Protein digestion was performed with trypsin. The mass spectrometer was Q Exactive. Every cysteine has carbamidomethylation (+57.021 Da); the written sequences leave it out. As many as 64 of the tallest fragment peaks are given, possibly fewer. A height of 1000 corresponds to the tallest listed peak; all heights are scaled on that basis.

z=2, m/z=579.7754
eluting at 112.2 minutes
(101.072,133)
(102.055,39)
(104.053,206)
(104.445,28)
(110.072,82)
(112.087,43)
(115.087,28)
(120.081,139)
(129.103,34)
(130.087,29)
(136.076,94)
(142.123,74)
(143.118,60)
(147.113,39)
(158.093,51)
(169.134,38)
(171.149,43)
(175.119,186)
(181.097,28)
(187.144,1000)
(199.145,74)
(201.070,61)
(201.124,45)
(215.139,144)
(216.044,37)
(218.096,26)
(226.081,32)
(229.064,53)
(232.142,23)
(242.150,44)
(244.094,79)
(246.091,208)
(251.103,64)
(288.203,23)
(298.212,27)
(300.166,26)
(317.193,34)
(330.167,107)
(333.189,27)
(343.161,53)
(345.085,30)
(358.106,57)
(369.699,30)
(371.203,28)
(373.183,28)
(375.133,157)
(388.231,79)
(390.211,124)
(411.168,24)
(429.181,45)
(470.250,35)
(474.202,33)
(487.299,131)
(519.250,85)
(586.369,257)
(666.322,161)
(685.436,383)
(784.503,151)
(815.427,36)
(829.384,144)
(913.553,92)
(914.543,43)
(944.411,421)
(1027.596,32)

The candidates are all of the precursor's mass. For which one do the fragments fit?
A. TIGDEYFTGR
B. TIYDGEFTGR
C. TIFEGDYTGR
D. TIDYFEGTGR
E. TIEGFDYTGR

Choice D (TIDYFEGTGR). b and y ions matched in the spectrum: 5 for A, 6 for B, 5 for C, 10 for D and 5 for E.

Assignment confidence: 99%
Assignments: 175.119: y1 +R; 232.142: y2 +G; 333.189: y3 +T; 390.211: y4 +G; 519.250: y5 +E; 666.322: y6 +F; 829.384: y7 +Y; 944.411: y8 +D; 215.139: b2 +TI; 330.167: b3 +D; 158.093: y1-NH3; 373.183: y4-NH3; 187.144: a2; 102.055: immonium E; 112.087: immonium R-NH3; 120.081: immonium F; 136.076: immonium Y
Probable second peptide in the scan: MNEVVVVAAAR, charge 2, m/z 579.82; its peaks: 246.091: b2; 317.193: y3; 375.133: b3; 388.231: y4; 474.202: b4; 487.299: y5; 586.369: y6; 685.436: y7; 784.503: y8; 913.553: y9; 1027.596: y10